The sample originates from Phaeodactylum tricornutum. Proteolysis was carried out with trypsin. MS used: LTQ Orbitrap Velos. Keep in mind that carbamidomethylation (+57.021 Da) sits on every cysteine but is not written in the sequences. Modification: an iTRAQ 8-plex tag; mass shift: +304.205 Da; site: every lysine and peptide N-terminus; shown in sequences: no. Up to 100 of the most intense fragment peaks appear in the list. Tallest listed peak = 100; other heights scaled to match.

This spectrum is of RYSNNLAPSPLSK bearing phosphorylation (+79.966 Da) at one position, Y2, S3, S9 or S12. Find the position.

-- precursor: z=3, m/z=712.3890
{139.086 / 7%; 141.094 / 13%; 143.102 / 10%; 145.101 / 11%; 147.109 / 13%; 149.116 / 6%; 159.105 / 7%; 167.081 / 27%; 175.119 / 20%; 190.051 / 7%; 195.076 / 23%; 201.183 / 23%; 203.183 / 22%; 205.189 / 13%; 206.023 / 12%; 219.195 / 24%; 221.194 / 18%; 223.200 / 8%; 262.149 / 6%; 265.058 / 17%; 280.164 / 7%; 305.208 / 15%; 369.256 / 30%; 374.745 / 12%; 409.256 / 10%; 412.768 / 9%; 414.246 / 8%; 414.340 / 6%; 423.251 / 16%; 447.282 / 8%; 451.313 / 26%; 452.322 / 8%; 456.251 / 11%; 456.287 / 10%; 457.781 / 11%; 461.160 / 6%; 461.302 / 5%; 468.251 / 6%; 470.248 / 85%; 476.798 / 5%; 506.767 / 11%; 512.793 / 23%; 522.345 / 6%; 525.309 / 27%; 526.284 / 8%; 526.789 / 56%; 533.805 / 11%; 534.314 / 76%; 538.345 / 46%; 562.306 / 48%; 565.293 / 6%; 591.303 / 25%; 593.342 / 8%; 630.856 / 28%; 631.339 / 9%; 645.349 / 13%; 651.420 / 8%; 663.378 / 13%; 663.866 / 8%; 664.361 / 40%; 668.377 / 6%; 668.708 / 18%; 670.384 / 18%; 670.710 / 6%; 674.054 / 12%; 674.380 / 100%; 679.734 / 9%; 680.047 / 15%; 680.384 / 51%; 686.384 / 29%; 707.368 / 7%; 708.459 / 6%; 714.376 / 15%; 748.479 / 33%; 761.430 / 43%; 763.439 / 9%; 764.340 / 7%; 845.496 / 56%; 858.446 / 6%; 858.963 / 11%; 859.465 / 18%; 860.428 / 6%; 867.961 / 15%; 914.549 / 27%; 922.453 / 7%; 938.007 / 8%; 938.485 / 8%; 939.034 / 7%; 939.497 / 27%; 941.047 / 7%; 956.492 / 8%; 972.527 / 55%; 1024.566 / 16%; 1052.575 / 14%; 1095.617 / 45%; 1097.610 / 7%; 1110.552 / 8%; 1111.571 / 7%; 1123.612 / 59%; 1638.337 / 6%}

The peptide is RYSNNLAPS[+79.9663]PLSK; the site is S9. y4++ at 374.745, y2+ at 538.345 and y4+ at 748.479: consistent with S9, not with S12. Localization to S9 is in line with b5++ at 470.248, b6++ at 526.789 and b7+ at 1123.612; localization to S3 is not. Agreement with b5++ at 470.248, b6++ at 526.789 and b7+ at 1123.612 is found for S9 but not for Y2.

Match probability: 0.99
Annotation: 305.21 whole tag, 374.75 y4++, 409.26 y5-H3PO4++, 451.31 y1+, 457.78 y6-H3PO4++, 461.30 b1+, 470.25 b5++, 506.77 y6++, 526.79 b6++, 538.35 y2+, 562.31 b7++, 645.35 b9-H3PO4++, 651.42 y3+, 679.73 precursor-H3PO4+++, 748.48 y4+, 914.55 y6-H3PO4+, 922.45 b5-NH3+, 939.50 b5+, 1052.58 b6+, 1095.62 a7+, 1123.61 b7+